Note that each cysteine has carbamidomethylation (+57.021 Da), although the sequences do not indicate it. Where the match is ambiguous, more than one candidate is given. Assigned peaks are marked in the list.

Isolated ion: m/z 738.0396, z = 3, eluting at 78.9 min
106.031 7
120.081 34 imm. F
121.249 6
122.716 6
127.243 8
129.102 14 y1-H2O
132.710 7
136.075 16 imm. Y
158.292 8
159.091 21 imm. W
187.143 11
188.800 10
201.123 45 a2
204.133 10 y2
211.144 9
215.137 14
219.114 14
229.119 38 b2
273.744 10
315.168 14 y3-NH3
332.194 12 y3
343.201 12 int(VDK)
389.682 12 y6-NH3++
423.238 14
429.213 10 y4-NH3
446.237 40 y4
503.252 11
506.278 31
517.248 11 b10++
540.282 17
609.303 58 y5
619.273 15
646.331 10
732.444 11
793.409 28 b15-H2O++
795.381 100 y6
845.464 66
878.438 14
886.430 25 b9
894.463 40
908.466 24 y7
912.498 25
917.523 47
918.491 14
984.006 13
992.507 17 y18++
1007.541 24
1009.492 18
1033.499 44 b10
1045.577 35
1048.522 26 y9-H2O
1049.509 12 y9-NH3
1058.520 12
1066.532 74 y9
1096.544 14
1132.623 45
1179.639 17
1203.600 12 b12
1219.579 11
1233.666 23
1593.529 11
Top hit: VESVDKGGNFIGTLWYNQGK (99%)
Mods: none; Formula: C100H150N26O31; Backbone bonds with an ion: 11 of 19; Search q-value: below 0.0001; Source protein: Nuclease and tudor domain-containing protein (SND1, A0A125YS68); Residues: 612-631; Observed mass: 2211.097 Da; Residues whose order the peaks leave open: V1-E2, S3-N9, G19-K20

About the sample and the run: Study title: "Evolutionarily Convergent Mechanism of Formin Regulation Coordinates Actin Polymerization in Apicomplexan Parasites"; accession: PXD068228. The sample was sourced from Toxoplasma gondii ME49. For digestion, trypsin was used. Acquisition was done on Orbitrap Eclipse.